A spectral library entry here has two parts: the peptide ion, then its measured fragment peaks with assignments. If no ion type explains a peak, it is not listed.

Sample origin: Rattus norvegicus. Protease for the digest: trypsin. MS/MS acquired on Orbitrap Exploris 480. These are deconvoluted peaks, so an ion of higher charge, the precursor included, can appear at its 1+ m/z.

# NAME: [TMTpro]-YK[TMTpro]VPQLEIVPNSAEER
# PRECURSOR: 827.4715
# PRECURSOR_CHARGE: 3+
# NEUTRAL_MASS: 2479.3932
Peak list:
136.075[23] (imm Y)
175.119[21] (y1)
304.161[22] (y2)
305.213[12] (cleaved tag)
450.791[19] (b2(2+))
468.246[8] (int. PQLE)
468.275[13] (b1)
669.425[10] (b6(2+))
802.367[91] (y7)
999.644[64] (b3)
1224.761[16] (b5)
1466.885[55] (b7)
1481.754[100] (y13)
2480.387[64] (prec)
Probability correct: 0.99

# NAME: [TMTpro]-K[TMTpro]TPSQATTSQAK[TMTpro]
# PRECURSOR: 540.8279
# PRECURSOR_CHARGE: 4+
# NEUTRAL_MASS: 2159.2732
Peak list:
185.092[11] (int. PS)
216.097[7] (int. SQ)
226.163[4] (y1(2+))
261.681[4] (y2(2+))
305.214[5] (cleaved tag)
313.150[4] (int. PSQ)
369.260[10] (b1(2+))
410.780[5] (b2-H2O(2+))
451.319[60] (y1)
522.357[64] (y2)
633.388[14] (y3-NH3)
650.415[10] (y3)
712.422[3] (b8(2+))
737.449[8] (y4)
746.931[3] (b9-H2O(2+))
755.940[3] (b9(2+))
838.563[67] (b2)
1004.636[33] (b4-H2O)
1022.648[35] (b4)
1122.710[17] (a5)
1150.705[100] (b5)
1193.748[9] (a6)
1221.743[69] (b6)
1294.799[7] (a7)
1304.778[21] (b7-H2O)
1322.789[26] (b7)
1405.830[13] (b8-H2O)
Probability correct: 0.99

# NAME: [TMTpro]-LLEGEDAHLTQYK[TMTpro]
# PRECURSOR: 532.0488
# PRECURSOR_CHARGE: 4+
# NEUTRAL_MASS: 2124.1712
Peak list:
110.071[29] (imm H)
136.075[41] (imm Y)
305.213[23] (cleaved tag)
324.129[4] (int. DAH)
390.302[8] (a1)
418.298[100] (b1)
451.319[51] (y1)
547.318[3] (y6(2+))
614.382[20] (y2)
641.848[5] (b9(2+))
742.441[5] (y3)
843.487[7] (y4)
956.573[8] (y5)
961.512[3] (b6)
1032.552[9] (b7)
1365.730[7] (b10-H2O)
Probability correct: 0.99